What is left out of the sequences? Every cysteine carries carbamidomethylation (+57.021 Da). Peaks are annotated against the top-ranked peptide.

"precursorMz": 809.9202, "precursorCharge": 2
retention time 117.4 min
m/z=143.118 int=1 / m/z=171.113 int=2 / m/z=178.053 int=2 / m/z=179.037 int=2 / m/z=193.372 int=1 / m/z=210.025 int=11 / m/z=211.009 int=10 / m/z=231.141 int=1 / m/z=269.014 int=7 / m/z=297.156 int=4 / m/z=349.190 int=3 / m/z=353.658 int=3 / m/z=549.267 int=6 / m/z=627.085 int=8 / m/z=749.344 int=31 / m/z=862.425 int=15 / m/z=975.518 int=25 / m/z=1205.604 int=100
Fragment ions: 349.190 = y3 +AMK, 549.267 = y5 +AE, 749.344 = y7 +Q(deam)A, 862.425 = y8 +I, 975.518 = y9 +L, 1205.604 = y11 +TE, 171.113 = b2 +VA, 297.156 = b4-H2O, 143.118 = a2
Sequences that fit:
1. VAGSVTELIQ(deam)AAEAMK: good
Modified residues: deamidation on Q10
Formula: C69H119N17O25S
Theoretical neutral mass: 1617.8284 Da
Mass error: -1.6 ppm
Bond coverage: 7 of 15
Species: Homo sapiens
Precursor neutral mass: 1617.826 Da
Stretches of unproven order: V1-A2, G3-V5, T6-E7, Q10-A11, A12-E13, A14-K16

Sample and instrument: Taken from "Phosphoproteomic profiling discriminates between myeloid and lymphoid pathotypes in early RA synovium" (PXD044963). The sample analysed here came from Homo sapiens. Sample details: material: synovial tissue biopsy; clinical group: rheumatoid arthritis, myeloid pathotype; treatment: none (treatment-naive); extract: total proteome. Enzymatic digestion was performed using trypsin. Recorded on Q Exactive.